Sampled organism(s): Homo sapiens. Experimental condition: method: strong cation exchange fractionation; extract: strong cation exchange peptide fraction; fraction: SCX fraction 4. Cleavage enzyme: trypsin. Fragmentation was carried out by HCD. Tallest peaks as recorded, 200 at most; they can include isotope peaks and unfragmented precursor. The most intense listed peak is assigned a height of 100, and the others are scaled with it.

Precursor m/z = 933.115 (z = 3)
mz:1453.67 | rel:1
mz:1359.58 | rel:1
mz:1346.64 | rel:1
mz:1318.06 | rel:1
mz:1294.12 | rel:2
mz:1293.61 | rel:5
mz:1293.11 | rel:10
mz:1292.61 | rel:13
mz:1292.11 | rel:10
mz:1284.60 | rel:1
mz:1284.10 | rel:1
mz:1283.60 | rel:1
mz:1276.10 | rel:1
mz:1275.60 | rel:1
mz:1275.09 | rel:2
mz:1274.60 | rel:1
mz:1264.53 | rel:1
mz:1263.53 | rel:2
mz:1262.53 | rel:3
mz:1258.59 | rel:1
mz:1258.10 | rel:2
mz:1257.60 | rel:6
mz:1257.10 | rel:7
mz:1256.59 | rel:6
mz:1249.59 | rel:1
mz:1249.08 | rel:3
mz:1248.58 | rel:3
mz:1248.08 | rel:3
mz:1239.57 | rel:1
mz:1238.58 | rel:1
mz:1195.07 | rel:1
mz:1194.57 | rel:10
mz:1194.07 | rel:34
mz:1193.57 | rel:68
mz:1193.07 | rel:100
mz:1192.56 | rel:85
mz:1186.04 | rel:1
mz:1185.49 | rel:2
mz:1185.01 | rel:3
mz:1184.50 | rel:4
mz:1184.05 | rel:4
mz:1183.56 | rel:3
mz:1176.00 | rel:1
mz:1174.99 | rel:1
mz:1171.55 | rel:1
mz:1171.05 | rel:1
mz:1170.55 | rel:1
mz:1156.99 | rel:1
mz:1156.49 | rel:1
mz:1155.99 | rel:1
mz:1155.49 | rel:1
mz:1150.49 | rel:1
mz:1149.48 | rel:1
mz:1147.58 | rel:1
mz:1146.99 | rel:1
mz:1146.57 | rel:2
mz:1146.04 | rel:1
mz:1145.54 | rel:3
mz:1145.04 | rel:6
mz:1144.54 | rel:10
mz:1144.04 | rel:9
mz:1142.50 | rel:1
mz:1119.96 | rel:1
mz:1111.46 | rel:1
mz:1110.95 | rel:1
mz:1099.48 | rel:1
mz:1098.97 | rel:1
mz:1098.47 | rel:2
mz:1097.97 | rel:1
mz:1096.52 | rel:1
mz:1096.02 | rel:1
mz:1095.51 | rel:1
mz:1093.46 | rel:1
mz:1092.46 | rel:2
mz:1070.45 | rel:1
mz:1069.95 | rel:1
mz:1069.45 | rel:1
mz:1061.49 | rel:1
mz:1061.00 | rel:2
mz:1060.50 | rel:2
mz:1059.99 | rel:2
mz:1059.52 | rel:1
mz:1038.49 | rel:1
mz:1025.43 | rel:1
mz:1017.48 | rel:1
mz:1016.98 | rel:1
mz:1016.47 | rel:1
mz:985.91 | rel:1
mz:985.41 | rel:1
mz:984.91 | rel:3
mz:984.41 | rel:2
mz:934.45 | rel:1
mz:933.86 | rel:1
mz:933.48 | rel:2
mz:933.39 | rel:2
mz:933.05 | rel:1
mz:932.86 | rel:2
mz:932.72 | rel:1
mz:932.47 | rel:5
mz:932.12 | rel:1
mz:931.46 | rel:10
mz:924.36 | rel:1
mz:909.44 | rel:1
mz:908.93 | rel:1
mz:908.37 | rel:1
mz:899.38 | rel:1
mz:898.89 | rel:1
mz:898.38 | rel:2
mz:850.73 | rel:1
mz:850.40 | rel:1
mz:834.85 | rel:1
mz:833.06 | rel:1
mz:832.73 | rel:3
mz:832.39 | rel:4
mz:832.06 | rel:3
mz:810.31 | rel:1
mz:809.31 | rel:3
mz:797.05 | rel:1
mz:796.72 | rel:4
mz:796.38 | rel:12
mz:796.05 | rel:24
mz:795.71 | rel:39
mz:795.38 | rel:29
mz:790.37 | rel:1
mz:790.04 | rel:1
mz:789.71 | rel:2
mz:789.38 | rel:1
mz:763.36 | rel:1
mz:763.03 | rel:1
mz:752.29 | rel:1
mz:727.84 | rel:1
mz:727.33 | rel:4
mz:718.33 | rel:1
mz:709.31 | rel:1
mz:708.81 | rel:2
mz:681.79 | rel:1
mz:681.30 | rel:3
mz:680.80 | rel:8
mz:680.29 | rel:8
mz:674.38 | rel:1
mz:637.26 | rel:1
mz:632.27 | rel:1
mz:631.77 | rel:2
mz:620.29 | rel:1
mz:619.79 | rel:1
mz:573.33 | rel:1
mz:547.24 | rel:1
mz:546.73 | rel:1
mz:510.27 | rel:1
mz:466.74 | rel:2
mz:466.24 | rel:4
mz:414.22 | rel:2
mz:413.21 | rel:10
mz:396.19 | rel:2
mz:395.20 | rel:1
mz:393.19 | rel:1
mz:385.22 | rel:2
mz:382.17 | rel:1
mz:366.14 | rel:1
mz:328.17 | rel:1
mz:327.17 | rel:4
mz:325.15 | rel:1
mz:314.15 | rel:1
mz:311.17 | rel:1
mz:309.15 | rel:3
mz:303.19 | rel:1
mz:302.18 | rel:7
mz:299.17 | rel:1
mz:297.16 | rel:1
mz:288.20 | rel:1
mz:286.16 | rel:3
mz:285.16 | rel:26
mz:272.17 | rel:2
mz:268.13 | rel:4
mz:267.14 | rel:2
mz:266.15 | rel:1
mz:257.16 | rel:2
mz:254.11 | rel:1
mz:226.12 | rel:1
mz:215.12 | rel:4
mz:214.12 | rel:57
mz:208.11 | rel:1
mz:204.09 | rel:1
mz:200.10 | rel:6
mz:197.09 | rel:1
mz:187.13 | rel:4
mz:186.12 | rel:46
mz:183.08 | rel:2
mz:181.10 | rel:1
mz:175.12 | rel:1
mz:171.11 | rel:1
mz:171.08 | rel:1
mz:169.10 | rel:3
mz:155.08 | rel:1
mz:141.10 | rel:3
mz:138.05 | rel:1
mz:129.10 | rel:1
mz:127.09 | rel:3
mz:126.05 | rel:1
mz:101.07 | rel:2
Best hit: NVAQPPASSQGRQEAESQPC[Carbamidomethyl]TSTLPR via the M+1 peak (confidence 90%)
Modified residues: carbamidomethylation on C20
Elemental formula: C113H186N38O43S
Monoisotopic mass: 2795.3257 Da
Intensity explained: 68%
Source protein: Protein lin-28 homolog B (LIN28B, Q6ZN17)
Position in protein: 168-193
Taxon: Homo sapiens
Neutral mass: 2796.323 Da (M+1 peak)
Residues the ladder does not order: N1-V2, S9-Q10, G11-E14, A15-S17, P19-C20, S22-L24
Fragment assignments: 1193.07 y22^2 M+1, 1192.56 y22^2, 1193.57 y22^2 M+2, 214.12 b2, 186.12 a2, 1194.07 y22^2 M+3, 285.16 b3, 1292.61 y24^2 M+1, 931.46 y8, 413.21 b4, 1144.54 y21^2 M+1, 1293.11 y24^2 M+2, 1292.11 y24^2, 1144.04 y21^2, 1257.10 y23^2 M+1, 1145.04 y21^2 M+2, 1256.59 y23^2, 1257.60 y23^2 M+2, 200.10 AQ internal, 932.47 y8 M+1, 1293.61 y24^2 M+3, 215.12 b2 M+1, 187.13 a2 M+1, 466.24 y8^2, 268.13 b3-17, 169.10 PA internal, 1145.54 y21^2 M+3, 286.16 b3 M+1, 141.10 PA-28 internal, 1248.58 y23-17^2 M+1, 1183.56 y22-18^2, 1248.08 y23-17^2, 1249.08 y23-17^2 M+2, 1258.10 y23^2 M+3, 257.16 a3, 272.17 y2, 1059.99 y19^2, 414.22 b4 M+1, 1060.50 y19^2 M+1, 466.74 y8^2 M+1, 101.07 immonium Q, 396.19 b4-17, 267.14 b3-18, 385.22 a4, 1061.00 y19^2 M+2, 510.27 b5, 197.09 b2-17, 1096.02 y20^2 M+1, 1095.51 y20^2, 175.12 y1, 1016.47 y18^2, 266.15 PPA internal, 299.17 VAQ internal, 1016.98 y18^2 M+1, 1346.64 y12, 226.12 QP internal, 1249.59 y23-17^2 M+3, 1096.52 y20^2 M+2, 1284.10 y24-17^2 M+1, 171.11 VA internal, 1017.48 y18^2 M+2, 1061.49 y19^2 M+3, 573.33 y5, 1059.52 y9, 908.93 y16^2, 674.38 y6, 909.44 y16^2 M+1, 1283.60 y24-17^2, 297.16 AQP internal, 395.20 b4-18, 1284.60 y24-17^2 M+2